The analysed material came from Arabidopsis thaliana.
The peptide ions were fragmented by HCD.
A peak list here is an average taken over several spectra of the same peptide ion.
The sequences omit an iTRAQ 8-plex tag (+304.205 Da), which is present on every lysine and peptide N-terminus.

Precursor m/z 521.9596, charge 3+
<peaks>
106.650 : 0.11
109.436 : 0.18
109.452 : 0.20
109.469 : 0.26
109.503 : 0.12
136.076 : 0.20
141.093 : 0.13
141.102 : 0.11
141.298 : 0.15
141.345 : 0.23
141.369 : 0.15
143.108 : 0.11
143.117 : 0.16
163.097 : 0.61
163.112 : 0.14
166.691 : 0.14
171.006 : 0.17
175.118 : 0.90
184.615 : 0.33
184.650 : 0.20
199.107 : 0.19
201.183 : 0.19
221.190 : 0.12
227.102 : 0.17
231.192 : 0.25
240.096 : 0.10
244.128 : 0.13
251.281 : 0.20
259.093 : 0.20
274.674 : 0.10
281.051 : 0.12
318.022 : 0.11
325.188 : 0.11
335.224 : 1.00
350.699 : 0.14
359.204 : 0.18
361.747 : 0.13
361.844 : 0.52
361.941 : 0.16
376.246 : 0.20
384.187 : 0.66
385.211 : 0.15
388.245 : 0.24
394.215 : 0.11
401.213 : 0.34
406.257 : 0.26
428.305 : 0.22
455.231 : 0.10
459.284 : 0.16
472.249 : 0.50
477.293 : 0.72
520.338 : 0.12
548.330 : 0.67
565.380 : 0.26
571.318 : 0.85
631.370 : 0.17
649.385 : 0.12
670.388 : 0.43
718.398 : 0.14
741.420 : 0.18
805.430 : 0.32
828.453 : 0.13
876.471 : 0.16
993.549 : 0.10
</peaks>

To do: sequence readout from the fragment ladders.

Taking the precursor at m/z 521.9596 with its charge of 3+, we get a neutral mass of 1562.857 Da.

Beginning at water plus a proton (19.018), read the y ions from the C-terminus:
y1 175.118: +156.100 = R
y3 401.213: +226.095 = perhaps E + P (order unknown)
y4 472.249: +71.036 = A
y5 571.318: +99.069 = V
y6 670.388: +99.070 = V
y7 741.420: +71.032 = A
y8 828.453: +87.033 = S
Whole peptide (MH+) minus the last y ion: 735.41 = an open gap

Take a proton (1.007) as the start and read the b series from the N-terminus:
b1 406.257: +405.250 = T with the terminal +304.21
b2 477.293: +71.036 = A
b3 548.330: +71.037 = A
b4 649.385: +101.055 = T
b(n) 993.549: +344.164 = an open gap

b 649.385 plus y 828.453 differs from the neutral mass plus two protons by 87.03 = S

So far the sequence reads TAATSSAVVA<226.095>R, with masses in place of the unread parts.

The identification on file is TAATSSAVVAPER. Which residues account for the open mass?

PE accounts for the 226.095 gap (calc. 226.095).
Peptide mass: 1562.857 Da (calculated).

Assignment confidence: high, 99%
Ions assigned: 175.118 = y1+, 199.107 = int. PE-CO, 227.102 = int. PE, 244.128 = int. AAT, 384.187 = y3-NH3+, 401.213 = y3+, 406.257 = b1+, 459.284 = b2-H2O+, 472.249 = y4+, 477.293 = b2+, 520.338 = a3+, 548.330 = b3+, 571.318 = y5+, 631.370 = b4-H2O+, 649.385 = b4+, 670.388 = y6+, 718.398 = b5-H2O+, 741.420 = y7+, 805.430 = b6-H2O+, 828.453 = y8+, 876.471 = b7-H2O+, 993.549 = b8+